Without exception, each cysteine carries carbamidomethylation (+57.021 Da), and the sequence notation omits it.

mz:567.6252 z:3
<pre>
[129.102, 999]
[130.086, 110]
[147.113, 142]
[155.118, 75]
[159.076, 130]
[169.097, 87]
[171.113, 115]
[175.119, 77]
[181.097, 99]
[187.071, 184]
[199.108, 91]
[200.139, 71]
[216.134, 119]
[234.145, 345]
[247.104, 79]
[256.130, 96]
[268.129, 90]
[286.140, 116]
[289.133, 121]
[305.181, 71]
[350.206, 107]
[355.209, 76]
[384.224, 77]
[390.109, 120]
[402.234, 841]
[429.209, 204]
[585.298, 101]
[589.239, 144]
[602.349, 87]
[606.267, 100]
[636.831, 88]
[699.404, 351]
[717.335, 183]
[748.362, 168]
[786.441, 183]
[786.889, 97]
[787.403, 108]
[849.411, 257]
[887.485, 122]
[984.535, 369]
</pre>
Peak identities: 147.113 is y1 +K, 234.145 is y2 +S, 305.181 is y3 +A, 402.234 is y4 +P, 602.349 is y6 +SL, 699.404 is y7 +P, 350.206 is y7^2+, 786.441 is y8 +S, 887.485 is y9 +T, 984.535 is y10 +P, 636.831 is y12^2+ +CK, 786.889 is y16^2+, 200.139 is b2 +KA, 429.209 is b5 +GGD, 589.239 is b6 +C, 717.335 is b7 +K, 129.102 is y1-18, 130.086 is y1-17, 216.134 is y2-18, 384.224 is y4-18, 159.076 is internal AS, 169.097 is internal PA, 171.113 is internal PT-28, 181.097 is internal PT-18, 199.108 is internal PT, 256.130 is internal PAS, 268.129 is internal PTS-18, 286.140 is internal PTS, 289.133 is internal CK, 390.109 is internal GGDC
Proposed peptide: KAGGDCKPTSPSLPASK (confidence 99%)
Bonds covered: 13 of 16
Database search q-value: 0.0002
Order taken from the database: G3-D5, S12-L13

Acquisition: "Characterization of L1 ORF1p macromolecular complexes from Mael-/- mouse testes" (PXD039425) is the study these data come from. The sample was prepared from Mus musculus. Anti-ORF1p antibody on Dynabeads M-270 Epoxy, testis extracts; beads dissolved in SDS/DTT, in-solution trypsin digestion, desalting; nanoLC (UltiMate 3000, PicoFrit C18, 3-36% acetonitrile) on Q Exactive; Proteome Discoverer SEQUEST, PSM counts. The sample: strain: C57BL/6; material: testis extract; genotype: Mael knockout; time: 3 months of age; treatment: anti-ORF1p immunoprecipitation; rnase treatment: RNase A, T1 and I. The peptides result from digestion with trypsin. Spectra were acquired by HCD fragmentation; the instrument was Q Exactive.